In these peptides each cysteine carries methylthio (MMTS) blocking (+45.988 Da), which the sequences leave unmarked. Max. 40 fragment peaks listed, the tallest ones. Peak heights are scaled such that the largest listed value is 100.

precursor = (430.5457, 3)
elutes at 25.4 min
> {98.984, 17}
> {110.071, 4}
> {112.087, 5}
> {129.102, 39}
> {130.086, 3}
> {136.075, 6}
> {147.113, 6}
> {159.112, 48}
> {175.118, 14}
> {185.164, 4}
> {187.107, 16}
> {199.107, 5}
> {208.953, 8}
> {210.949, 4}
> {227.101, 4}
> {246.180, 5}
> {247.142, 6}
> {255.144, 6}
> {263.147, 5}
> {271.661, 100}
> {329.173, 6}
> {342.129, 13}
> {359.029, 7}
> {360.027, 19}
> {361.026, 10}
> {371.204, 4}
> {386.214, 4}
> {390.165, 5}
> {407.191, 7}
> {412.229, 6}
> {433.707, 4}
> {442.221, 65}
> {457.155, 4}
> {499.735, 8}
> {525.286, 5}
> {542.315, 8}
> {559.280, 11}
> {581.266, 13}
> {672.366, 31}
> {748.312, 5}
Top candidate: KYDPEDPNRR
Estimated probability: 99%
Calculated mass: 1288.6160 Da
Error: -0.6 ppm
Share of listed intensity explained: 52%
Cleavages seen: 6 of 9
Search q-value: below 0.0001
Protein match: Nucleolar GTP-binding protein 1 (NOG1, Q02892)
Location: 387-396
Observed mass: 1288.615 Da
Peak assignments:
| m/z | ion |
|---|---|
| 112.087 | imm R-NH3 |
| 136.075 | imm Y |
| 175.118 | y1 |
| 199.107 | internal PE-CO |
| 227.101 | internal PE |
| 263.147 | y4-NH3++ |
| 271.661 | y4++ |
| 329.173 | y5++ |
| 342.129 | internal DPE |
| 390.165 | b3-NH3 |
| 407.191 | b3 |
| 433.707 | y7-NH3++ |
| 442.221 | y7++ |
| 457.155 | internal DPED |
| 499.735 | y8++ |
| 525.286 | y4-NH3 |
| 542.315 | y4 |
| 581.266 | y9++ |
| 748.312 | b6 |

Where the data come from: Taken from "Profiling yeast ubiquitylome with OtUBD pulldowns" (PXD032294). Organism(s): Saccharomyces cerevisiae. Conditions of this sample: material: whole cell lysate, affinity pulldown eluate; medium: YPD; time: mid-exponential phase. Protein cleavage by trypsin. Acquisition instrument: Q Exactive.